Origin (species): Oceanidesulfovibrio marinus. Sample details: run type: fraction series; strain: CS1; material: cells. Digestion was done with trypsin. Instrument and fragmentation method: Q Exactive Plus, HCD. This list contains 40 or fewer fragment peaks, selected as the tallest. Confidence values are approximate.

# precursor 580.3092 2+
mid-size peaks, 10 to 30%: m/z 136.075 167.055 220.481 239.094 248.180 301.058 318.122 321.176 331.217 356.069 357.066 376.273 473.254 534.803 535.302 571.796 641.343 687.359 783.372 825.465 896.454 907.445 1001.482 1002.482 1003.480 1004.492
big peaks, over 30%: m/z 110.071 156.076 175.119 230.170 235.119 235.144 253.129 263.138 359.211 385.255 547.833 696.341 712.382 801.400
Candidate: (tmt)-ENPAALC(cam)R - near certain
Modifications: a TMT 6/10/11-plex tag on the N-terminus and carbamidomethylation on C7; Elemental formula: C45[13C]4H83N14[15N]O15S; Matched intensity: 32%; Backbone bonds with an ion: 6 of 7; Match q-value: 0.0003; Protein: 2-amino-3,7-dideoxy-D-threo-hept-6-ulosonate synthase (DQK91_05050, A0A6P1ZKA1); Taxon: Oceanidesulfovibrio marinus; Peptide ends: one end was not made by the enzyme; Order not shown by the fragments: P3-A4
Marked peaks: {"y1": 175.119, "intact tag": 230.170, "y2-17": 318.122, "a1": 331.217, "b1": 359.211, "b2": 473.254, "parent-17(2+)": 571.796, "b4": 641.343, "y6": 687.359, "b5": 712.382, "y7": 801.400, "b6": 825.465}